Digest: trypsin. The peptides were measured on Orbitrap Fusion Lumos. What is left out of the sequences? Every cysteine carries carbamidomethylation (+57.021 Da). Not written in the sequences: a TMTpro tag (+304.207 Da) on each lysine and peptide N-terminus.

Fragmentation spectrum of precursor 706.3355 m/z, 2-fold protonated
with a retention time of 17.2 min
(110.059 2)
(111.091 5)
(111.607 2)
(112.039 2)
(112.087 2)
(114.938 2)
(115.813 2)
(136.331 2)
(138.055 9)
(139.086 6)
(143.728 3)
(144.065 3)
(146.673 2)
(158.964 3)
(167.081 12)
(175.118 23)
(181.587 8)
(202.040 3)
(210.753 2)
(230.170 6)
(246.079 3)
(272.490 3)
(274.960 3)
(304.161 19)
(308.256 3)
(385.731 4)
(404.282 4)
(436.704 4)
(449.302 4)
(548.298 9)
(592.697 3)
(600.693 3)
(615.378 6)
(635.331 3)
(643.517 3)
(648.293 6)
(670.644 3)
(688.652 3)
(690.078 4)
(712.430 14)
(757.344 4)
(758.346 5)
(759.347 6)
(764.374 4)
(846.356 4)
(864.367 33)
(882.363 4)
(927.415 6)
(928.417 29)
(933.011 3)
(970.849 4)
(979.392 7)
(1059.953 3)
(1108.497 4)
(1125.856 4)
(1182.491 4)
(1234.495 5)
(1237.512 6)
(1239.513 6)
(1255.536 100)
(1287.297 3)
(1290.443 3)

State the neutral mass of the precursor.
1410.656 Da, the result of (m/z minus 1.00728) times 2.

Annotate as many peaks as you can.
- y1 +R, 175.118
- y2 +E, 304.161
- y5 +NTE, 648.293
- y7 +SE, 864.367
- y8 +D, 979.392
- b2 +QD, 548.298
- b3 +S, 635.331
- b4 +E, 764.374
- b7 +NTE, 1108.497
- y7-H2O, 846.356
- immonium R-NH3, 112.087

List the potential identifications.
QDSENTEER (0.99)

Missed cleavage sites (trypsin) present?
No missed cleavages.

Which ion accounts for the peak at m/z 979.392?
The peak at m/z 979.392 is y8: the last 8 residues (DSENTEER), charge 1+.

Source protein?
Cytoplasmic dynein 2 heavy chain 1 (Dync2h1, Q45VK7), residues 3534 to 3542.